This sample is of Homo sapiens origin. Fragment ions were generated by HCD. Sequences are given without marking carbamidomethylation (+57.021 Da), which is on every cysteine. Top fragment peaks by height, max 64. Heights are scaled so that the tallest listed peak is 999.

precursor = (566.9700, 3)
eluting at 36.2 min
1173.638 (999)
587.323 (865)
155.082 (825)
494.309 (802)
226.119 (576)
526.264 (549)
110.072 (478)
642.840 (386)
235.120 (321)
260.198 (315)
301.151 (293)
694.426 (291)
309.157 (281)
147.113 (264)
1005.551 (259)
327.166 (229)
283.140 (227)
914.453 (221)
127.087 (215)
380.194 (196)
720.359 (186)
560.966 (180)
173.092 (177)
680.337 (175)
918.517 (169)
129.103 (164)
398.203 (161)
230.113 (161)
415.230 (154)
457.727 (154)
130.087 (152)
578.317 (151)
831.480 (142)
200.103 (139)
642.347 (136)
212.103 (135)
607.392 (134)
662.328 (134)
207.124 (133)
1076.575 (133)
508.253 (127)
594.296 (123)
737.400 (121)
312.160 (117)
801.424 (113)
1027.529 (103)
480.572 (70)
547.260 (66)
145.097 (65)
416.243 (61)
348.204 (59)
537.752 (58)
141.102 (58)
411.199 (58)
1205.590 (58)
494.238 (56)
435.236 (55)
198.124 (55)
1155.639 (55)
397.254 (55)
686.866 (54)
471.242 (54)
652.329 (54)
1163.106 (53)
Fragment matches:
- 147.113: y1
- 260.198: y2
- 397.254: y3
- 494.309: y4
- 607.392: y5
- 694.426: y6
- 831.480: y7
- 416.243: y7(2+)
- 918.517: y8
- 1005.551: y9
- 1076.575: y10
- 1173.638: y11
- 587.323: y11(2+)
- 686.866: y13(2+)
- 737.400: y14(2+)
- 801.424: y16(2+)
- 155.082: b2
- 226.119: b3
- 327.166: b4
- 398.203: b5
- 526.264: b6
- 1205.590: b13
- 720.359: b15(2+)
- 129.103: y1-H2O
- 130.087: y1-NH3
- 1155.639: y11-H2O
- 578.317: y11-H2O(2+)
- 642.347: y12-H2O(2+)
- 642.840: y12-NH3(2+)
- 309.157: b4-H2O
- 380.194: b5-H2O
- 508.253: b6-H2O
- 494.238: b11-H2O(2+)
- 537.752: b12-H2O(2+)
- 594.296: b13-H2O(2+)
- 127.087: a2
- 198.124: a3
- 560.966: precursor-H2O(3+)
- 145.097: internal AT-CO
- 173.092: internal AT
- 200.103: internal AQ
- 207.124: internal PH-CO
- 212.103: internal GAT-H2O
- 230.113: internal GAT
- 235.120: internal PH
- 283.140: internal TAQ-H2O
- 301.151: internal TAQ
- 348.204: internal LPH
- 435.236: internal HSLP
- 110.072: immonium H
Call: PGATAQPASSHSLPHIK
Assignment confidence: firm
Modifications: none
Chemical formula: C74H119N23O23
Calculated mass: 1697.8849 Da
Share of listed intensity explained: 89%
Backbone bonds with an ion: 16 of 16
Neutral mass: 1697.888 Da
Stretches of unproven order: none